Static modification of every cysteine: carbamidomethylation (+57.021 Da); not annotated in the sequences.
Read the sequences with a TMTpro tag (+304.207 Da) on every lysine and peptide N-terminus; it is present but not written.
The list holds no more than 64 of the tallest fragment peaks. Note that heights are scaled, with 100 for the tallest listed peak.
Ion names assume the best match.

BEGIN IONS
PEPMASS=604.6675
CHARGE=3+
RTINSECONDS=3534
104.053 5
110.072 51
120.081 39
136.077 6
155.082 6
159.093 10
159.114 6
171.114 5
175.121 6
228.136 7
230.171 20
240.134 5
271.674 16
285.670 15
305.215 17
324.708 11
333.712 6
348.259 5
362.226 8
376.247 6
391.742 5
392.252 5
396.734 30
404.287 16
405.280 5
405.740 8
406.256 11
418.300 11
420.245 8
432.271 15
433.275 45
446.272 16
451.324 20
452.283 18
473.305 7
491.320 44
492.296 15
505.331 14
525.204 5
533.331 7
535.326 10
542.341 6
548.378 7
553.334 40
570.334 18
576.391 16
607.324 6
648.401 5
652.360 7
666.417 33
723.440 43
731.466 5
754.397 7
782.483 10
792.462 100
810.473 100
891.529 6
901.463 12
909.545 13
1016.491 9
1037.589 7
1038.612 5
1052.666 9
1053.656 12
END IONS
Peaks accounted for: 175.121 [y1 +R] | 492.296 [y4 +IFG] | 607.324 [y5 +D] | 754.397 [y6 +F] | 901.463 [y7 +F] | 1016.491 [y8 +D] | 433.275 [b1 +Q] | 570.334 [b2 +H] | 285.670 [b2++] | 405.280 [a1] | 542.341 [a2] | 525.204 [DFFD internal] | 110.072 [imm H] | 120.081 [imm F] | 305.215 [intact tag]
Plausible peptides:
- QHLLDFFDIFGR | 99%
PTMs: only the fixed ones | Elemental formula: C80[13C]7H127N19[15N]2O21 | Calculated mass: 1810.9691 Da | Bond coverage: 8 of 11 | Protein match: Hamartin (Tsc1, Q9EP53) | Residues: 149-160

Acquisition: Origin (species): Mus musculus. Sample details: material: medial prefrontal cortex. Proteolysis: trypsin. Analysis was carried out on Orbitrap Fusion Lumos.